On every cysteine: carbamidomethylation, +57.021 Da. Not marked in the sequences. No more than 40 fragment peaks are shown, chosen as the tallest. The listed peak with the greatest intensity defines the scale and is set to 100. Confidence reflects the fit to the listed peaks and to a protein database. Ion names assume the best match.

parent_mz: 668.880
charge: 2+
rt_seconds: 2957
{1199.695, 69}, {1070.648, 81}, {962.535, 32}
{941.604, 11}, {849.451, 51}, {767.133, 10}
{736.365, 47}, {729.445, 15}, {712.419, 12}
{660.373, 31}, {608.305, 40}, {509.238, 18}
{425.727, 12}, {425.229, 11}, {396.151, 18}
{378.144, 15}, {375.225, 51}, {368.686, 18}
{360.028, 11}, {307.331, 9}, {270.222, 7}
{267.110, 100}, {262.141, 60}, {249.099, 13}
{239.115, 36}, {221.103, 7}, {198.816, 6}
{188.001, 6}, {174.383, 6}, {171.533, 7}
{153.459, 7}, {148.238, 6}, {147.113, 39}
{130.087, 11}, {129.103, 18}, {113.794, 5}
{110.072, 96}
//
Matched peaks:
- 110.072: immonium H
- 129.103: y1-H2O
- 130.087: y1-NH3
- 147.113: y1
- 239.115: a2
- 249.099: b2-H2O
- 262.141: y2
- 267.110: b2
- 368.686: b6(2+)
- 375.225: y3
- 378.144: b3-H2O
- 396.151: b3
- 425.229: b7(2+)
- 509.238: b4
- 608.305: b5
- 736.365: b6
- 849.451: b7
- 941.604: y8
- 962.535: b8
- 1070.648: y9
- 1199.695: y10
Top candidate: HEELVQLLLDK
How sure: 99%
Molecular formula: C60H101N15O19
Protein: Fibronectin type 3 and ankyrin repeat domains protein 1 (FANK1, Q8TC84)
Location: 290-300
Species: Homo sapiens
Measured neutral mass: 1335.745 Da
Residues whose order the peaks leave open: none

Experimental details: Sample origin: Homo sapiens. Which fragmentation method? HCD.